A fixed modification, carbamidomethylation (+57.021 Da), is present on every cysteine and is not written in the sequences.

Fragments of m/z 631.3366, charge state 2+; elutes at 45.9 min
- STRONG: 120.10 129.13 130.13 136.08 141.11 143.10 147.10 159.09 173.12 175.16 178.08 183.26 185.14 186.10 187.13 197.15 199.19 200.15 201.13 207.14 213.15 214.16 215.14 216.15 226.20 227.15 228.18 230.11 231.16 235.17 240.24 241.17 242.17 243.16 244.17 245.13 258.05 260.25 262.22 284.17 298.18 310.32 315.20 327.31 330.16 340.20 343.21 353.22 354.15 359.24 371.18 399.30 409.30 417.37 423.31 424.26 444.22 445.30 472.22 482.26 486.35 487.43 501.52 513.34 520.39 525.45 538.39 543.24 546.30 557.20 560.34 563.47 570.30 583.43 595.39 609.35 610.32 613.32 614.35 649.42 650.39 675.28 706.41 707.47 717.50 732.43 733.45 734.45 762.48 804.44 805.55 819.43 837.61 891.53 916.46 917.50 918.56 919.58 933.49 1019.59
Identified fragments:
ion	m/z
y1	147.10
y2	260.25
y4	486.35
y5	649.42
y6	762.48
y7	891.53
y8	1019.59
b2	243.16
b3	371.18
b5	613.32
y1-H2O	129.13
b3-H2O	353.22
b4-H2O	482.26
b5-H2O	595.39
a2	215.14
a3	343.21
immonium Y	136.08
y4 isotope	487.43
y5 isotope	650.39
Sequence: ELQELYPEIK, 99%
Calculated monoisotopic mass: 1260.6602 Da | Explained intensity: 24% | Precursor neutral mass: 1260.659 Da

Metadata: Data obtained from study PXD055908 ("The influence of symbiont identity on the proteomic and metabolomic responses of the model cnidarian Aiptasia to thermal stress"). Taxonomy: Exaiptasia diaphana. The sample: material: host tissue fraction (symbionts removed). The protease here was trypsin. Tandem mass spectra were obtained on Orbitrap Fusion Lumos by means of HCD fragmentation. Expect fragment mass errors of up to 0.5 m/z.